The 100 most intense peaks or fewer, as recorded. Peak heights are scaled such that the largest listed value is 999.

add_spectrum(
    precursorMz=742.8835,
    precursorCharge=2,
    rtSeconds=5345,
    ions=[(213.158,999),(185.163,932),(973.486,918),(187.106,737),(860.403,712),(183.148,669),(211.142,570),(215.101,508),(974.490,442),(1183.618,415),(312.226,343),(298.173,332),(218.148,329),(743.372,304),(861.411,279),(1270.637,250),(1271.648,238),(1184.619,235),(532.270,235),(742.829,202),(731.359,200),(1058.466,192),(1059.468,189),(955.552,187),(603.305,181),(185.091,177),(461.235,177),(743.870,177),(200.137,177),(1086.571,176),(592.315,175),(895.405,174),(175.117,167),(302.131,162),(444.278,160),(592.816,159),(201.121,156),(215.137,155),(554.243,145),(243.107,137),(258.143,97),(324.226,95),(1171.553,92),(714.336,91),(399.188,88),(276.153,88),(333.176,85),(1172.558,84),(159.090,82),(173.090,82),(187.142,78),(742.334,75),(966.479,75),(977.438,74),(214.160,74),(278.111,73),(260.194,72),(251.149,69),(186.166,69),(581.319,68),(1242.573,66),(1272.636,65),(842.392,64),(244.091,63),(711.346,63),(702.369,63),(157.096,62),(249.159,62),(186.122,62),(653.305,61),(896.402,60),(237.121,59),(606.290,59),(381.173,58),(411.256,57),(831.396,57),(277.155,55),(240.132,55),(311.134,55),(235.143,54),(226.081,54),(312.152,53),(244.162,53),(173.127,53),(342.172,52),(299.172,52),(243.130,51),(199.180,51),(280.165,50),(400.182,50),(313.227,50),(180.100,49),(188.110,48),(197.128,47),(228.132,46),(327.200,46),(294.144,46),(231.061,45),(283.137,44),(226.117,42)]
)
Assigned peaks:
  187.11 a2
  188.11 a2+i
  200.14 y2-H2O
  201.12 y2-NH3
  215.10 b2
  218.15 y2
  280.17 int. SPI-H2O
  298.17 int. SPI
  302.13 b3
  324.23 int. PII
  333.18 y3
  381.17 b4-H2O
  399.19 b4
  400.18 int. EQAA
  411.26 int. SPII
  461.24 y4
  532.27 y5
  592.32 y11^2
  592.82 y11^2+i
  603.31 y6
  714.34 y7-NH3
  731.36 y7
  842.39 y8-H2O
  860.40 y8
  861.41 y8+i
  973.49 y9
  974.49 y9+i
  1086.57 y10
  1183.62 y11
  1184.62 y11+i
Best match: DVSPIIEQAAQDAK (0.99)
Monoisotopic mass: 1483.7518 Da
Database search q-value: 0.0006
Order not fixed by the main ion series: D1-V2, A13-K14

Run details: Digestion enzyme: trypsin. Spectra from Q Exactive.